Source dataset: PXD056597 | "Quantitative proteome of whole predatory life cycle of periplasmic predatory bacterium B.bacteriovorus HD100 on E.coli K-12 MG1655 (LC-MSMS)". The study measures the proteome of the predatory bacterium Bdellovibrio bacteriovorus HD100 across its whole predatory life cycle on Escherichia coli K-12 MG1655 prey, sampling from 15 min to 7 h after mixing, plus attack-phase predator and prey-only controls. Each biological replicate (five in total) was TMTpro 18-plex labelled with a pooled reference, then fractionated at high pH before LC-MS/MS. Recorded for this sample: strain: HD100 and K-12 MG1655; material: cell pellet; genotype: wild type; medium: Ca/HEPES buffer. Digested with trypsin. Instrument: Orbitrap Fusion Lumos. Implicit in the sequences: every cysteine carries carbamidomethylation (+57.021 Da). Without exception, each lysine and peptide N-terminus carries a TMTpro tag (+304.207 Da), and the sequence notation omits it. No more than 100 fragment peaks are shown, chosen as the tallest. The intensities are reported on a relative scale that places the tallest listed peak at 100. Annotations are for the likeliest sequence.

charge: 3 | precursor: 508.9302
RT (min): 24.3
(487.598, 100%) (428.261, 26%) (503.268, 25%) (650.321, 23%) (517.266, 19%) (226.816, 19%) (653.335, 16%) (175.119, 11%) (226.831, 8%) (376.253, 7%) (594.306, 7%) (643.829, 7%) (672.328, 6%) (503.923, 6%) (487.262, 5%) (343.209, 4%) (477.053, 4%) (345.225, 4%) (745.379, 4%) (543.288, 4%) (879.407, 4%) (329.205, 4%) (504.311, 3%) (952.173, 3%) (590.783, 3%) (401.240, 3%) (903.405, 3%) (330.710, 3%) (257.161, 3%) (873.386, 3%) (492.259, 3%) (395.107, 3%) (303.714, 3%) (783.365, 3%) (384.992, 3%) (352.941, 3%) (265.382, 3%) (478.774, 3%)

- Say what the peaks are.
  487.60 = precursor-CH4SO+++, 428.26 = y4-CH4SO, 517.27 = b6++, 175.12 = y1, 376.25 = b1, 672.33 = y6-CH4SO, 345.23 = y3, 543.29 = y5-CH4SO, 504.31 = b2, 590.78 = b7++, 330.71 = b3++, 257.16 = y2-NH3, 492.26 = y4

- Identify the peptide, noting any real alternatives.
  AQREEDM[+15.9949]AVR
Estimated confidence: 99%

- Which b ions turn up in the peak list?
  b1, b2, b3, b6 and b7.

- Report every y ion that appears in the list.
  y1, y3 and y4.

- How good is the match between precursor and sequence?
  Calc. m/z 508.9302, error +0.1 ppm.